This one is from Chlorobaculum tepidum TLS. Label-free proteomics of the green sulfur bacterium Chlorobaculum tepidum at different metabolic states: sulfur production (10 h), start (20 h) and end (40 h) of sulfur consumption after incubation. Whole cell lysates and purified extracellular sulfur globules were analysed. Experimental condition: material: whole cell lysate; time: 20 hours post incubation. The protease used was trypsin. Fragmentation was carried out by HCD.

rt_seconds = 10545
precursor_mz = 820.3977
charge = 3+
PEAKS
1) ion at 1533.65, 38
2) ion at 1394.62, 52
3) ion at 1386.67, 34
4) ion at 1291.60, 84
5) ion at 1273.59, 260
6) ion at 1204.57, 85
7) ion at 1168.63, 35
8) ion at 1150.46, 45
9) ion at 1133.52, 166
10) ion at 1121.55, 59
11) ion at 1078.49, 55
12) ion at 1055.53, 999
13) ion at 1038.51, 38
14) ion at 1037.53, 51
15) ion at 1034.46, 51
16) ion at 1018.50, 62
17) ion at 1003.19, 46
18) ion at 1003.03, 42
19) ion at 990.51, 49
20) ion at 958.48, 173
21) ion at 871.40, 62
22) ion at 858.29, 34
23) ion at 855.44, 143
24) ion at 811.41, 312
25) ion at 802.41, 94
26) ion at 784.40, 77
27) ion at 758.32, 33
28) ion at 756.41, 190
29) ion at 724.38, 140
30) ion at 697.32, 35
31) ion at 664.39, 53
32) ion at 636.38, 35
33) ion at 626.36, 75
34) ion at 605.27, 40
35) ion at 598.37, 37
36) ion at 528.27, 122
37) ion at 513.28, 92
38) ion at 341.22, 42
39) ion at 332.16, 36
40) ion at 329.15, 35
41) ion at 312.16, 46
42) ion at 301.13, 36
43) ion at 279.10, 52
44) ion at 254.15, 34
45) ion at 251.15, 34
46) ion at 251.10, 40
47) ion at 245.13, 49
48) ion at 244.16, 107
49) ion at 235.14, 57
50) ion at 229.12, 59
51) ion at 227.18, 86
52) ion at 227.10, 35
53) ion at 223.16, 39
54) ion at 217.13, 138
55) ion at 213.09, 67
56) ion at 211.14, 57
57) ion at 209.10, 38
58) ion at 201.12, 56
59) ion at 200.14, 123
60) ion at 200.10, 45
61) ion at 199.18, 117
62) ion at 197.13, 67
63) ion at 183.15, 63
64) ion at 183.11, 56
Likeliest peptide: VYLHLNDYDASLPFSSWIYR
Estimated confidence: strong
Modifications: none
Theoretical neutral mass: 2458.1957 Da
Precursor error: -9.9 ppm
Intensity explained: 63%
Backbone bonds with an ion: 11 of 19
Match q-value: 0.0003
Organism: Chlorobaculum tepidum
Peak identities: internal SL-H2O (183.11) | internal LP-CO (183.15) | internal SL (201.12) | internal LP (211.14) | internal LH-CO (223.16) | a_2 (235.14) | b_2-H2O (245.13) | internal DY-CO (251.10) | internal LH (251.15) | internal DY (279.10) | internal PFS (332.16) | b_4 (513.28) | y_8^2+ (528.27) | a_5 (598.37) | internal PFSSW (605.27) | b_5 (626.36) | y_5 (724.38) | y_6 (811.41) | b_7 (855.44) | y_7 (958.48) | a_8 (990.51) | b_8 (1018.50) | y_8-H2O (1037.53) | y_8-NH3 (1038.51) | y_8 (1055.53) | b_9 (1133.52) | y_9 (1168.63) | b_10 (1204.57) | b_11-H2O (1273.59) | b_11 (1291.60) | b_12-H2O (1386.67)